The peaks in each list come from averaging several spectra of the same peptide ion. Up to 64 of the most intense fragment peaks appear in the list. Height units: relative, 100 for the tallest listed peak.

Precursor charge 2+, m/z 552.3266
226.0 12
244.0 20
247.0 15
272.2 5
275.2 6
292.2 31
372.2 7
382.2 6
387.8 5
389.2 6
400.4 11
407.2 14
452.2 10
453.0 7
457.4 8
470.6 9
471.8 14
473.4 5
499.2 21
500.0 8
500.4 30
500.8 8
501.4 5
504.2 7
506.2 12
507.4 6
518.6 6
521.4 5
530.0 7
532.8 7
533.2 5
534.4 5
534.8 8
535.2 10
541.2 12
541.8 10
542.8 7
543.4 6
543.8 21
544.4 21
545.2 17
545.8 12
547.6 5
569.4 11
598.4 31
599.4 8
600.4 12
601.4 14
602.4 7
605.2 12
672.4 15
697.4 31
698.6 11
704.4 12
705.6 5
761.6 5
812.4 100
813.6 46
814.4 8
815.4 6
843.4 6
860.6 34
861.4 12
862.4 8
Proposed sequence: YKDVVVGVPK (99%)
Calculated mass: 1102.6386 Da; Intensity explained: 54%; Backbone bonds with an ion: 6 of 9; Order not fixed by the main ion series: Y1-K2, G7-V8, P9-K10
Fragment matches:
226.0 12 y2-H2O
244.0 20 y2
247.0 15 unknown
272.2 5 unknown
275.2 6 b2-NH3
292.2 31 b2
372.2 7 unknown
382.2 6 y4-H2O
387.8 5 unknown
389.2 6 b3-H2O
400.4 11 y4
407.2 14 b3
452.2 10 unknown
453.0 7 unknown
457.4 8 unknown
470.6 9 unknown
471.8 14 unknown
473.4 5 unknown
499.2 21 y5
500.0 8 unknown
500.4 30 unknown
500.8 8 unknown
501.4 5 unknown
504.2 7 unknown
506.2 12 b4
507.4 6 unknown
518.6 6 unknown
521.4 5 unknown
530.0 7 unknown
532.8 7 unknown
533.2 5 unknown
534.4 5 unknown
534.8 8 unknown
535.2 10 unknown
541.2 12 unknown
541.8 10 unknown
542.8 7 unknown
543.4 6 precursor-H2O^2
543.8 21 unknown
544.4 21 unknown
545.2 17 unknown
545.8 12 unknown
547.6 5 unknown
569.4 11 unknown
598.4 31 y6
599.4 8 y6 M+1
600.4 12 unknown
601.4 14 unknown
602.4 7 unknown
605.2 12 b5
672.4 15 unknown
697.4 31 y7
698.6 11 y7 M+1
704.4 12 b6
705.6 5 b6 M+1
761.6 5 unknown
812.4 100 y8
813.6 46 y8 M+1
814.4 8 unknown
815.4 6 unknown
843.4 6 b8-NH3
860.6 34 b8
861.4 12 b8 M+1
862.4 8 unknown

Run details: The biological source of the sample is Danio rerio. MS2 fragmentation method: CID. Fragment tolerance: 0.5 m/z.